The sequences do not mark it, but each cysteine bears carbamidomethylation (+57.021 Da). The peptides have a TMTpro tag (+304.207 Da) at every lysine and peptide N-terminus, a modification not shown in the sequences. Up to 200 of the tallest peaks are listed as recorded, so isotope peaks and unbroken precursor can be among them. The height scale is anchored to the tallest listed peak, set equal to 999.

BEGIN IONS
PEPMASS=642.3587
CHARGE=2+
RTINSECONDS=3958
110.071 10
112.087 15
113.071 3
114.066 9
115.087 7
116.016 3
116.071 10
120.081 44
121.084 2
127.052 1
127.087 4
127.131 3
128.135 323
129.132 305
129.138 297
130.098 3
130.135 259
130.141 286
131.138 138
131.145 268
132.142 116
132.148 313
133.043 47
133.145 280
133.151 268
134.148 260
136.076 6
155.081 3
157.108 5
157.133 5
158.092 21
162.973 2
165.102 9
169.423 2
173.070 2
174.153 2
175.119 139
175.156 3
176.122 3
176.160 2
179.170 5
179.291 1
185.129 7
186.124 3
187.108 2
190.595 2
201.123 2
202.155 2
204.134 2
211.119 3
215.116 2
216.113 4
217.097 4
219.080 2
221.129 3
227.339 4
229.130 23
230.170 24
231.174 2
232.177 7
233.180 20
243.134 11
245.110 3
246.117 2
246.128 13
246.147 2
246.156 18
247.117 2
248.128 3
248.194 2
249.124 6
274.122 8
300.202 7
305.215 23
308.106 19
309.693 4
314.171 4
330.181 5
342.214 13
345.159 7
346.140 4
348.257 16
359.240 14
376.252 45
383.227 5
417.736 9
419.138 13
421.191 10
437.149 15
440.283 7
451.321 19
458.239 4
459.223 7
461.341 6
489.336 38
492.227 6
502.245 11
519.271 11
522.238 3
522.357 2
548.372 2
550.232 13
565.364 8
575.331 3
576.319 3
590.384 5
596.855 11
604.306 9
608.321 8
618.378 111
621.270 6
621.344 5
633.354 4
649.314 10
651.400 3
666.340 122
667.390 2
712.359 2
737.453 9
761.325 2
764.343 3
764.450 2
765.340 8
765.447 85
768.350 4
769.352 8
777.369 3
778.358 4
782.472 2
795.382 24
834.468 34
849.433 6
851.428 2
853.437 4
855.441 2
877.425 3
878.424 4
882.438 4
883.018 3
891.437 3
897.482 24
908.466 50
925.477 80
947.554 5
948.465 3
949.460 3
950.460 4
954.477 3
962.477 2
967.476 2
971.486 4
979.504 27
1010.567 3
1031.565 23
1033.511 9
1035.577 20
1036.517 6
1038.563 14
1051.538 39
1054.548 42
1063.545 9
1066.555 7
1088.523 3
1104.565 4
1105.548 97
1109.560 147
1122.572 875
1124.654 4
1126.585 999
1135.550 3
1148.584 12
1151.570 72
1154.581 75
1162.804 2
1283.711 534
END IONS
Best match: AIEFCIAR, probability 99%
Modifications: only the fixed ones; Formula: C51[13C]7H95N13[15N]2O15S; Mass error: +0.0 ppm; Cleavages seen: 7 of 7; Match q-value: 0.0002; Organism: Rattus norvegicus; Order taken from the database: none
Ions assigned: 175.12 -> y_1, 246.16 -> y_2, 359.24 -> y_3, 519.27 -> y_4, 666.34 -> y_5, 795.38 -> y_6, 908.47 -> y_7, 376.25 -> b_1, 489.34 -> b_2, 618.38 -> b_3, 765.45 -> b_4, 925.48 -> b_5, 1038.56 -> b_6, 157.11 -> y_1-H2O, 158.09 -> y_1-NH3, 229.13 -> y_2-NH3, 342.21 -> y_3-NH3, 502.25 -> y_4-NH3, 649.31 -> y_5-NH3, 777.37 -> y_6-H2O, 778.36 -> y_6-NH3, 891.44 -> y_7-NH3, 348.26 -> a_1, 461.34 -> a_2, 590.38 -> a_3, 737.45 -> a_4, 897.48 -> a_5, 1010.57 -> a_6, 633.35 -> precursor-H2O++, 1283.71 -> precursor, 345.16 -> internal CIA, 419.14 -> internal EFC-H2O, 421.19 -> internal FCI, 437.15 -> internal EFC, 492.23 -> internal FCIA, 550.23 -> internal IEFC, 112.09 -> immonium R-NH3, 120.08 -> immonium F, 133.04 -> immonium C(cam), 305.22 -> cleaved tag, 127.13 -> reporter, 128.14 -> reporter, 129.13 -> reporter, 129.14 -> reporter, 130.14 -> reporter, 130.14 -> reporter, 131.14 -> reporter, 131.15 -> reporter, 132.14 -> reporter, 132.15 -> reporter, 133.15 -> reporter, 133.15 -> reporter, 134.15 -> reporter, 121.08 -> immonium F isotope, 176.12 -> y_1 isotope

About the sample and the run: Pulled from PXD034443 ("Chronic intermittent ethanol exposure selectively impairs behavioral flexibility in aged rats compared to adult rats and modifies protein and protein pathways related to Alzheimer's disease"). organism=Rattus norvegicus. Sample details: material: hippocampus; time: aged (70 weeks old at start); tmt mix: ethanol gavage and water gavage rats; fraction: 7. The digest was prepared with trypsin. Source instrument: Q Exactive HF.